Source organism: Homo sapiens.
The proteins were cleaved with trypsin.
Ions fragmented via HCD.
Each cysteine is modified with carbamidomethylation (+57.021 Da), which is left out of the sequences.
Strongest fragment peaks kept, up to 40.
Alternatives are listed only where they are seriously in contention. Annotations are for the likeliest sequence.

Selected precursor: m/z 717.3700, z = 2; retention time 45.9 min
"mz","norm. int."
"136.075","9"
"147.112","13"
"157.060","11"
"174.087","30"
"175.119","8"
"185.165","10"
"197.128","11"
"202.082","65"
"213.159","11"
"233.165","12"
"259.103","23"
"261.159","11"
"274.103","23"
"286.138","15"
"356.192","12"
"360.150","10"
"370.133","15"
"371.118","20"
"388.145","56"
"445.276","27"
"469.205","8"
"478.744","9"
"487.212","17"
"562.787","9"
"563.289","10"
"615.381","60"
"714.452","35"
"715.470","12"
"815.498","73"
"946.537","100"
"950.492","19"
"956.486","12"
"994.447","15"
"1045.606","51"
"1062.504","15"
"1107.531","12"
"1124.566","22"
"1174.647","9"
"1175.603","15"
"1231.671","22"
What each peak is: 147.11 [y1]; 445.28 [y4]; 615.38 [y6]; 714.45 [y7]; 815.50 [y8]; 946.54 [y9]; 1045.61 [y10]; 1174.65 [y11]; 1231.67 [y12]; 202.08 [b2]; 259.10 [b3]; 388.15 [b4]; 487.21 [b5]; 370.13 [b4-H2O]; 371.12 [b4-NH3]; 469.21 [b5-H2O]; 174.09 [a2]; 360.15 [a4]; 274.10 [int. SGE]; 286.14 [int. GEV]; 356.19 [int. GINA]
Candidates:
1. NSGEVMTVGINAIK at M+1 [90%]
Elemental formula: C60H105N17O21S
Monoisotopic mass: 1431.7392 Da
Matched intensity: 75%
Protein match: Protein SDA1 homolog (SDAD1, Q9NVU7)
Taxon: Homo sapiens
Precursor neutral mass: 1432.725 Da (M+1 peak)
Residues the ladder does not order: N1-S2, G9-I10, N11-I13